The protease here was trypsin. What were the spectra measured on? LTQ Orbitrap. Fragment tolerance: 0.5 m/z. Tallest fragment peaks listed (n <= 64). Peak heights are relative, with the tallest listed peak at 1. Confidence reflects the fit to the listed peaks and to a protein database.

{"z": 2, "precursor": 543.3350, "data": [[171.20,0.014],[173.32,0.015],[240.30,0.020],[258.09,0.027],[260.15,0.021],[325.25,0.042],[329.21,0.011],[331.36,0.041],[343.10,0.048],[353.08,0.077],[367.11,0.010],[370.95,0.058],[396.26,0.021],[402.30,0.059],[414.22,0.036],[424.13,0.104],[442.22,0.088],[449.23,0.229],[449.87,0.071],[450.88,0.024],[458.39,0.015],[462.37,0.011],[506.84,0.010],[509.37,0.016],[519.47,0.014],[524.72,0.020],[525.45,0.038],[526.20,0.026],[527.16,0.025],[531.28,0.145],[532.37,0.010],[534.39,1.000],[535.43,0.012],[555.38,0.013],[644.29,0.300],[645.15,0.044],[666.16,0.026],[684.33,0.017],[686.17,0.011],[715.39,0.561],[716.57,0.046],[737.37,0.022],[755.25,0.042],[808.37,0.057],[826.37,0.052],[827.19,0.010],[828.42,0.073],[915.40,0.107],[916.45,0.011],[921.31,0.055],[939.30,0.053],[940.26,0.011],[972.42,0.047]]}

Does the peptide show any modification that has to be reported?
None to report.

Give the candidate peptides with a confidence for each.
LGSIAIEAALK
Estimated confidence: very high, 99%

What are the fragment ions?
ion	m/z
y2	260.15
y4	402.30
y5	531.28
y6	644.29
y7	715.39
y8	828.42
y9	915.40
y10	972.42
b3	258.09
b4	370.95
b5	442.22
b7	684.33
b8	755.25
b9	826.37
b10	939.30
y9-H2O++	449.23
b4-H2O	353.08
b5-H2O	424.13
b7-H2O	666.16
b8-H2O	737.37
b9-H2O	808.37
b10-H2O	921.31
a4	343.10
a5	414.22
p-H2O++	534.39
y5 iso1	532.37
y6 iso1	645.15
y7 iso1	716.57
b9 iso1	827.19
y9 iso1	916.45
b10 iso1	940.26

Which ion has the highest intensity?
What appears at m/z 534.39 is p-H2O++, namely the whole peptide after loss of water.

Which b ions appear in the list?
b3, b4, b5, b7, b8, b9 and b10.

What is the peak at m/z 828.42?
The ion at m/z 828.42 is y8, corresponding to the last 8 residues (IAIEAALK), charge 1+.